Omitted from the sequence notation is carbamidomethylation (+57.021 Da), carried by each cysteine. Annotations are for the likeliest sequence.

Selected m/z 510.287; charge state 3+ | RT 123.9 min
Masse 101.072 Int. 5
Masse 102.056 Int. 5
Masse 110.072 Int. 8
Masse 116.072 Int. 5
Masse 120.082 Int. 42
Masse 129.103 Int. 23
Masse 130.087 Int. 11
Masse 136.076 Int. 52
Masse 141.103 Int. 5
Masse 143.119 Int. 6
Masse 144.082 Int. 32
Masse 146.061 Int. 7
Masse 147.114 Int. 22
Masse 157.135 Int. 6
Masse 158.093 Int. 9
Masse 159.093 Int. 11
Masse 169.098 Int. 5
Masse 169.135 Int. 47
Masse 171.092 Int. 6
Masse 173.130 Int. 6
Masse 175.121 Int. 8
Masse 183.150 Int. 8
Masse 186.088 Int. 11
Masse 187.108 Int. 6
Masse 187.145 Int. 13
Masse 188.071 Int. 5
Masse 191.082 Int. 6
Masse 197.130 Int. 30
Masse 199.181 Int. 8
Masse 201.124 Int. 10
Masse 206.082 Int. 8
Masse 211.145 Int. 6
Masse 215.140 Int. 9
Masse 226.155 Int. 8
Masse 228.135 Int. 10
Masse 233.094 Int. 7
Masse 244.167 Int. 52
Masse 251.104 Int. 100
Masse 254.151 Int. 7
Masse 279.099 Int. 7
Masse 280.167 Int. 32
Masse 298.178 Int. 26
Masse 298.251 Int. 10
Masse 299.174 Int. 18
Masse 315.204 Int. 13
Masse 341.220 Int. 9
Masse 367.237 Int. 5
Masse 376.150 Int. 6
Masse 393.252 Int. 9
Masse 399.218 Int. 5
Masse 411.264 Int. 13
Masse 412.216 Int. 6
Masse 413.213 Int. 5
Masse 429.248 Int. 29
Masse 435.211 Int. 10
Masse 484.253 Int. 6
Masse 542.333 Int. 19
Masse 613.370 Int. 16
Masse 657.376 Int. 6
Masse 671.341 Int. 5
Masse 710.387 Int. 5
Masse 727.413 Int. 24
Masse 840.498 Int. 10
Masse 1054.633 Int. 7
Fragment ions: y1 = 147.11, y2 = 244.17, y3 = 315.20, y4 = 429.25, y5 = 542.33, y6 = 613.37, y7 = 727.41, y8 = 840.50, y10 = 1054.63, b2 = 279.10, b3 = 376.15, y1-H2O = 129.10, y1-NH3 = 130.09, y2-H2O = 226.16, y3-NH3 = 298.18, y4-NH3 = 412.22, y7-NH3 = 710.39, b6-H2O = 671.34, a2 = 251.10, internal AP-CO = 141.10, internal NA-CO = 158.09, internal AP = 169.10, internal PV-CO = 169.14, internal VT-CO = 173.13, internal NA = 186.09, internal TL-CO = 187.15, internal PV = 197.13, internal VT = 201.12, internal TL = 215.14, internal LN = 228.14, internal LNA = 299.17, internal LLN = 341.22, internal PVTL = 411.26, imm(Y) = 136.08
Proposed peptide: DYPVTLLNAINAPK
How sure: 99%
Mods: none
Formula: C70H113N17O21
Theoretical neutral mass: 1527.8297 Da
Intensity explained: 69%
Cleavages seen: 11 of 13
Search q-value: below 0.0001
Source protein: 2,4-dienoyl-CoA reductase [(3E)-enoyl-CoA-producing] (CAALFM_C102270CA, A0A1D8PCP4)

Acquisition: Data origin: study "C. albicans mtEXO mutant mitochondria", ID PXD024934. Sample species: Candida albicans. The sample: material: isolated mitochondria; extract: FASP trypsin digest. Proteins were cut into peptides with trypsin. Instrument and fragmentation method: LTQ Orbitrap Elite, HCD.